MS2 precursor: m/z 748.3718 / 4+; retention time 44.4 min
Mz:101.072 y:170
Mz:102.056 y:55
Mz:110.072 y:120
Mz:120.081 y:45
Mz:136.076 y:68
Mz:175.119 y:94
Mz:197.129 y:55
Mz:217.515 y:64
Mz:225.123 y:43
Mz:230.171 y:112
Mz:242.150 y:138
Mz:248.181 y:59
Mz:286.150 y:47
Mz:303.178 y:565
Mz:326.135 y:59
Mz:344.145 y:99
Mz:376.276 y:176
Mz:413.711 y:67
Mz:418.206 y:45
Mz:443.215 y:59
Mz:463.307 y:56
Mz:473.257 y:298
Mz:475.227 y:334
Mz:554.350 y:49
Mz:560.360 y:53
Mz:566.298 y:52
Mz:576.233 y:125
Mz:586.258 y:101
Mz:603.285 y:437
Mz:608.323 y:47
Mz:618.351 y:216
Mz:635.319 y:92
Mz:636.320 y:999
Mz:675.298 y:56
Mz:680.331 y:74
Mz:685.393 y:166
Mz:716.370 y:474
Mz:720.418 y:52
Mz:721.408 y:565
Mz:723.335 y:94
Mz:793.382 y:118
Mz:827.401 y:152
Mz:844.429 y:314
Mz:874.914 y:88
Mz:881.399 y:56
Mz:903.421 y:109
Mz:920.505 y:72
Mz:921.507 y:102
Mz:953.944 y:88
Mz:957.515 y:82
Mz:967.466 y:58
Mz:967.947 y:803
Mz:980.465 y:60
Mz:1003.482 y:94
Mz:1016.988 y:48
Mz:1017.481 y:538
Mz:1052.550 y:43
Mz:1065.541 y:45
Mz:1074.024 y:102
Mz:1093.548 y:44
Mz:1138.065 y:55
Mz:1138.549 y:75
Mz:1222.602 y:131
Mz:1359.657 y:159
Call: (tmt)-FAC(cam)N(deam)GTVIEHPEYGEVIQLQGDQR
Assignment confidence: 0.95
Formula: C127[13C]4H201N34[15N]O43S
Matched intensity: 60%
Bond coverage: 18 of 23
Measured neutral mass: 2989.458 Da
Annotated peaks: 967.947 b15++, 303.178 y2, 1017.481 b16++, 716.370 y6, 603.285 y5, 475.227 y4, 844.429 y7, 101.072 imm(Q), 1359.657 b10, 827.401 y7-NH3, 242.150 IQ internal, 1222.602 b9, 576.233 PEYGE internal, 110.072 imm(H), 793.382 b12++, 230.171 cleaved tag, 903.421 b14++, 1074.024 b17++, 586.258 y5-NH3, 175.119 y1, 723.335 b4, 874.914 b13++, 957.515 y8, 680.331 b10++, 136.076 imm(Y), 413.711 y7-H2O++, 980.465 b7, 675.298 PEYGEV internal, 881.399 b6, 102.056 imm(E), 286.150 y2-NH3, 418.206 y3, 120.081 imm(F), 1093.548 b8

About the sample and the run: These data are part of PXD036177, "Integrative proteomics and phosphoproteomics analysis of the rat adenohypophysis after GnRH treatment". Sample species: Rattus norvegicus. Recorded for this sample: material: adenohypophysis; multiplexed conditions: negative control and GnRH (gonadorelin) treated. Digest: trypsin. Recorded with HCD fragmentation (instrument: Q Exactive HF).